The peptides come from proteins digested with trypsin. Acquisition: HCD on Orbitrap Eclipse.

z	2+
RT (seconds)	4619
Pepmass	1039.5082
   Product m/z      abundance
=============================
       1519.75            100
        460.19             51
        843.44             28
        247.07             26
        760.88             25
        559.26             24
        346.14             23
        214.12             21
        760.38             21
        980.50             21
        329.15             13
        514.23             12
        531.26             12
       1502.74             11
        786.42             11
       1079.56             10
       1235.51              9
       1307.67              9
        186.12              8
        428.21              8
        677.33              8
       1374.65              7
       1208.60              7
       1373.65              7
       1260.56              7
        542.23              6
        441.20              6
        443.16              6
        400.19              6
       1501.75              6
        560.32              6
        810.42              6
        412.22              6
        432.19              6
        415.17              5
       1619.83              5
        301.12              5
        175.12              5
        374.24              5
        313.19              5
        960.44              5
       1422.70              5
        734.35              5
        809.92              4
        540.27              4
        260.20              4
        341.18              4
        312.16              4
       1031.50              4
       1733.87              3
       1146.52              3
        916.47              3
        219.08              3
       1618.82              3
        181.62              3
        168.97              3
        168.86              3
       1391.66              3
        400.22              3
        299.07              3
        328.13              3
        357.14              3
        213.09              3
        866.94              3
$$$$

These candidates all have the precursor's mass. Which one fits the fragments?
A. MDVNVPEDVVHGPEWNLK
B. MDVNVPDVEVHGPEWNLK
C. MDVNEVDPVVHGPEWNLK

Which one? B, MDVNVPDVEVHGPEWNLK. Looking at matched b and y ions, we get 18 for A, 20 for B and 14 for C.

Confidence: 0.99
Fragment annotation:
mz,ion
1519.75,y13+
460.19,b4+
843.44,y7+
247.07,b2+
760.88,y13++ 13C
559.26,b5+
346.14,b3+
214.12,internal-VN
760.38,y13++
980.50,y8+
329.15,internal-DVN
531.26,a5+
1502.74,y13-NH3+
786.42,y6+
1079.56,y9+
1307.67,y11+
186.12,internal-VN-CO
428.21,internal-DVNV
677.33,internal-PDVEVH
1208.60,y10+
542.23,b5-NH3+
441.20,internal-PDVE
443.16,b4-NH3+
1501.75,y13-H2O+
560.32,y4+
810.42,y14++ 13C
432.19,a4+
1619.83,y14+ 13C
374.24,y3+
313.19,internal-VNV
1422.70,y12+
809.92,y14++
540.27,internal-PDVEV
260.20,y2+
312.16,internal-VPD
916.47,y16++
219.08,a2+
1618.82,y14+
328.13,b3-H2O+
213.09,internal-PD
866.94,y15++